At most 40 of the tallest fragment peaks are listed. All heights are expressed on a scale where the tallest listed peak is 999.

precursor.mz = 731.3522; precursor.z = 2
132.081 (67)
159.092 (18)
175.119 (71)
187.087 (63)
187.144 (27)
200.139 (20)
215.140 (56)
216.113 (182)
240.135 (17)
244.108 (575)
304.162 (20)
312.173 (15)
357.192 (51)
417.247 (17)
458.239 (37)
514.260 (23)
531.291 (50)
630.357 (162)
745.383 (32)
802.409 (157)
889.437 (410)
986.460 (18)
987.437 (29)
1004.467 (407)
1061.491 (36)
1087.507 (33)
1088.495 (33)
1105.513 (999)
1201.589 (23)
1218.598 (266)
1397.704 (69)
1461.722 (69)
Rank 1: GWITDSGDVNLER, probability 99%
PTMs: none
Formula: C62H96N18O23
Precursor mass error: +0.2 ppm
Intensity explained: 91%
Cleavages seen: 11 of 12
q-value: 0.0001
Source protein: 5'-3' exoribonuclease (LOC113504793, A0A7E5WQL7)
Protein positions: 374-386
Residues whose order the peaks leave open: G1-W2
Labelled peaks:
* 1105.513 = y10
* 244.108 = b2
* 889.437 = y8
* 1004.467 = y9
* 1218.598 = y11
* 216.113 = a2
* 630.357 = y5
* 802.409 = y7
* 175.119 = y1
* 215.140 = int. IT
* 357.192 = b3
* 531.291 = y4
* 458.239 = b4
* 1087.507 = y10-18
* 1088.495 = y10-17
* 745.383 = y6
* 987.437 = y9-17
* 187.144 = int. IT-28
* 514.260 = y4-17
* 304.162 = y2
* 986.460 = y9-18
* 159.092 = imm. W
* 417.247 = y3

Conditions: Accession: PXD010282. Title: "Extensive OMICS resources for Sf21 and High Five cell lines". The study's record names Spodoptera frugiperda and Trichoplusia ni. Experimental condition: strain: High Five; material: cells; extract: tryptic peptides, high pH reversed-phase prefractionated; method: MaxQuant Andromeda peak list, HCD FTMS. The protease used was trypsin. These are deconvoluted peaks, so an ion of higher charge, the precursor included, can appear at its 1+ m/z.